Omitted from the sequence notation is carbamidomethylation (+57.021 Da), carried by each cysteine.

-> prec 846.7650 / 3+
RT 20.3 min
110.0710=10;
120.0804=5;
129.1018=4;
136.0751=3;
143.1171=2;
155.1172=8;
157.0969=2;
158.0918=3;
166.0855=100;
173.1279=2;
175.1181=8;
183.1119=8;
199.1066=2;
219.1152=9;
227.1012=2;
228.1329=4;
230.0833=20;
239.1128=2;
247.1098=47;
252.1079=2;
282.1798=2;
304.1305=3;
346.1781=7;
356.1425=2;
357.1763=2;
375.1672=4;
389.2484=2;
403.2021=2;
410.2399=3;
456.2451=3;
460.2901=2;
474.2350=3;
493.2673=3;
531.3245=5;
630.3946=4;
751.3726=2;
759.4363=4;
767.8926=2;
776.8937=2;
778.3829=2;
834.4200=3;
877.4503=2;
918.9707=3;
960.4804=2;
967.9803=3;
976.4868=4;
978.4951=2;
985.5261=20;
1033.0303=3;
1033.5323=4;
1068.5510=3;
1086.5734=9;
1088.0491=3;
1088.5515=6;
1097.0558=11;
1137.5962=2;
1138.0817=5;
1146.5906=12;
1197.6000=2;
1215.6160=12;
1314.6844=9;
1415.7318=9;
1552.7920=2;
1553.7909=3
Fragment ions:
175.1181: y_1
389.2484: y_3
460.2901: y_4
531.3245: y_5
630.3946: y_6
759.4363: y_7
985.5261: y_9
493.2673: y_9++
1086.5734: y_10
1215.6160: y_11
1314.6844: y_12
1415.7318: y_13
1552.7920: y_14
776.8937: y_14++
918.9707: y_17++
976.4868: y_18++
1033.0303: y_19++
1068.5510: y_20++
1097.0558: y_21++
1146.5906: y_22++
247.1098: b_2
346.1781: b_3
403.2021: b_4
474.2350: b_5
158.0918: y_1-NH3
1197.6000: y_11-H2O
767.8926: y_14-H2O++
967.9803: y_18-NH3++
1088.0491: y_21-H2O++
1088.5515: y_21-NH3++
1138.0817: y_22-NH3++
183.1119: b_2-CH4SO
282.1798: b_3-CH4SO
410.2399: b_5-CH4SO
219.1152: a_2
129.1018: internal VG-CO
157.0969: internal VG
199.1066: internal TP
227.1012: internal PE
228.1329: internal VGA
239.1128: internal HT
252.1079: internal NH
304.1305: internal M[Oxidation]VG
356.1425: internal PEE
357.1763: internal GAID
375.1672: internal M[Oxidation]VGA
110.0710: H immonium
1033.5323: y_19++ 13C
1553.7909: y_14 13C
Possible peptides: {"VM[Oxidation]VGAIDVANHTVETPEEVAATLR": "confident"}
Formula: C108H180N30O38S | Calculated mass: 2537.2796 Da | Precursor mass error: -2.5 ppm | Share of listed intensity explained: 64% | Bond coverage: 18 of 23 | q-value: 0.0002 | Order not fixed by the main ion series: V1-M2, V8-N10, P16-E17, T22-L23

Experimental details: Protease for the digest: trypsin. Instrument: Q Exactive HF (fragmentation by HCD).